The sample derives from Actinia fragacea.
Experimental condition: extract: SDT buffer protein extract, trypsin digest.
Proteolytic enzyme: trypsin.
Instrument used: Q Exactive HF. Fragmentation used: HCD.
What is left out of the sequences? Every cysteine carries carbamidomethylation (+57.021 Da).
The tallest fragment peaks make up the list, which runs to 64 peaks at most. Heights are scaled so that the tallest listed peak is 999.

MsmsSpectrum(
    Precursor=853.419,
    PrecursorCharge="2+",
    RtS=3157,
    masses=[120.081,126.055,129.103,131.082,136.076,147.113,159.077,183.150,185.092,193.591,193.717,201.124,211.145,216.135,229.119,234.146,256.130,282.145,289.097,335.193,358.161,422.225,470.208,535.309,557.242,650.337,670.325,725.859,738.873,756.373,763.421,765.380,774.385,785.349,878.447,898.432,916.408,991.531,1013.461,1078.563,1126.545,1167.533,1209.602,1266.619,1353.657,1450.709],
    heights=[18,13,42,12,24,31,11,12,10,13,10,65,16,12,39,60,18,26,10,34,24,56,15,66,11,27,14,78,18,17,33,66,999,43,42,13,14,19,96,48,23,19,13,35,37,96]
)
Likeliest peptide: SAPPSGMSIDIDISTSK
Estimated confidence: high, 99%
Alternatives: none
Chemical formula: C71H120N18O28S
Monoisotopic mass: 1704.8240 Da
Explained intensity: 83%
Measured neutral mass: 1704.823 Da
Peptide ends: one end was not made by the enzyme
Stretches of unproven order: S1-A2
Peak assignments:
129.10 y1-18
131.08 a2
147.11 y1
159.08 b2
185.09 internal PS
201.12 internal SI
216.14 y2-18
229.12 internal ID
234.15 y2
256.13 b3
282.15 internal PPS
335.19 y3
422.23 y4
470.21 internal PPSGM
535.31 y5
557.24 internal PPSGMS
650.34 y6
725.86 y14^2
763.42 y7
765.38 y15-18^2
774.39 y15^2
878.45 y8
991.53 y9
1078.56 y10
1209.60 y11
1266.62 y12
1353.66 y13
1450.71 y14